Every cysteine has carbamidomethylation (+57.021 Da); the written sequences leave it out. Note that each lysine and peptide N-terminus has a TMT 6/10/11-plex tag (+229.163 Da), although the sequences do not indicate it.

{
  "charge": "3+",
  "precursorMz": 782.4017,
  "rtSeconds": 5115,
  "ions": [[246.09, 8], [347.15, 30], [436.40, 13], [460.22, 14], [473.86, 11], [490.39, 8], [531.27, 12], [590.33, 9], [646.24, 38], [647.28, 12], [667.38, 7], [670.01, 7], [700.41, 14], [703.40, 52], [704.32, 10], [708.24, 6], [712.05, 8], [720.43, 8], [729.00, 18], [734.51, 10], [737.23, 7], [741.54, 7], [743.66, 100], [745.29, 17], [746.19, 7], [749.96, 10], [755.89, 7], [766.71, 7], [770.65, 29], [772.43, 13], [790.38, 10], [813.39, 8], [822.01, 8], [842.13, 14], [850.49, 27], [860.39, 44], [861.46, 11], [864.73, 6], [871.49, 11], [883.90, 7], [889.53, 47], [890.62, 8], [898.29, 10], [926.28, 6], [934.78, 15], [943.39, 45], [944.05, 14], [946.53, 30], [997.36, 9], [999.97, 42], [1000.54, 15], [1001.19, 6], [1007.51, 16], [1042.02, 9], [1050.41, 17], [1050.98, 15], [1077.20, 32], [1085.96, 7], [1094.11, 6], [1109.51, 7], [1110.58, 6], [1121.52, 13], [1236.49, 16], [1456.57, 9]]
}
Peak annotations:
246.09,y2 +AR
347.15,y3 +T
460.22,y4 +L
531.27,y5 +A
646.24,y6 +D
745.29,y7 +V
860.39,y8 +D
1007.51,y9 +F
1121.52,y10 +N
1236.49,y11 +D
700.41,y12^2 +Y
1456.57,y13 +G
729.00,y13^2
822.01,y15^2 +SV
590.33,b4
703.40,b5 +I
790.38,b6 +S
889.53,b7 +V
946.53,b8 +G
473.86,b8^2
1109.51,b9 +Y
670.01,b11^2 +DN
743.66,b12^2 +F
850.49,b14^2 +DV
943.39,b16^2 +DA
999.97,b17^2 +L
1050.41,b18^2 +T
1085.96,b19^2 +A
772.43,b6-H2O
871.49,b7-H2O
734.51,b12-H2O^2
1077.20,b19-H2O^2
647.28,y6 iso1
704.32,b5 iso1
746.19,y7 iso1
861.46,y8 iso1
890.62,b7 iso1
Peptide: ATSTISVGYDNFDVDALTAR (very strong)
Share of listed intensity explained: 75% | From protein: Glyoxylate/hydroxypyruvate reductase B (tkrA, P58220) | Species: Escherichia coli | Measured neutral mass: 2344.183 Da

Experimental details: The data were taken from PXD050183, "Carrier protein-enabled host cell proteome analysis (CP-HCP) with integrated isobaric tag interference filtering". The biological material was derived from Escherichia coli. Recorded for this sample: strain: DH5-alpha; material: cell lysate digest; medium: LB broth. The digest was prepared with trypsin. Instrument used: Orbitrap Fusion. Fragmentation used: CID. The fragment scans are low resolution (about ±0.5 m/z).